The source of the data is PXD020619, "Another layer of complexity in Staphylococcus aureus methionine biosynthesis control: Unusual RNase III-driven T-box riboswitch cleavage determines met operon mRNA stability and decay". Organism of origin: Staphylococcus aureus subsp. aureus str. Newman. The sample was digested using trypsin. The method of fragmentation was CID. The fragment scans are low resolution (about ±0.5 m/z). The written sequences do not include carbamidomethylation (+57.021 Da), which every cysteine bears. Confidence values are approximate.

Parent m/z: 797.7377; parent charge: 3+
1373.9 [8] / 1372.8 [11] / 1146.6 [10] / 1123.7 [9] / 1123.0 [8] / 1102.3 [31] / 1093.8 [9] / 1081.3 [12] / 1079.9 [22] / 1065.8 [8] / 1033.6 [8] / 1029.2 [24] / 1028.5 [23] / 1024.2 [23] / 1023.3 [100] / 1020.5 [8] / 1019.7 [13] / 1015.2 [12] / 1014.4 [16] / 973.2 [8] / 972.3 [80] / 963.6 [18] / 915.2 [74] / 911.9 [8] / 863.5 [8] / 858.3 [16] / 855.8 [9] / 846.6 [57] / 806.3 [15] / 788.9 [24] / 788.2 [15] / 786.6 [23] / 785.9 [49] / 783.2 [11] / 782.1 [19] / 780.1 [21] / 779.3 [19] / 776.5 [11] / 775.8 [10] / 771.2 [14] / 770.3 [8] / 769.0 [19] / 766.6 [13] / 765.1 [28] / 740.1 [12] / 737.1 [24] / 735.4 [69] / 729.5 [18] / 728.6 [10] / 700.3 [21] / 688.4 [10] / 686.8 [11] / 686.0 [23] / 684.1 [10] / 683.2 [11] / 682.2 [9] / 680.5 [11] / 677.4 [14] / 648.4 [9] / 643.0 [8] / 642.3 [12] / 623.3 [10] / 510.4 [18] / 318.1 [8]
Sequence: STFLNHYRPELNLETNDISK, 99%
Mods: none
Formula: C105H163N29O35
Share of listed intensity explained: 56%
Protein's organism: Staphylococcus aureus
Peak identities: b3-H2O = 318.1; b8^2+ or y13^3+ = 510.4; b10^2+ = 623.3; y16-NH3^3+ = 643.0; y6 = 677.4; b6 = 700.3; y18^3+ = 735.4; b12^2+ = 737.1; y13^2+ = 765.1; y19^3+ = 769.0; y7 = 806.3; y14^2+ = 846.6; b14^2+ = 858.3; b7 = 863.5; y15^2+ = 915.2; y16^2+ = 972.3; b8 or y17-H2O^2+ = 1019.7; b17^2+ = 1023.3; y17^2+ = 1028.5; y9 = 1033.6; b18^2+ = 1079.9; y18^2+ = 1102.3; b19^2+ = 1123.0; y10 = 1146.6; y12 = 1372.8; y12 13C = 1373.9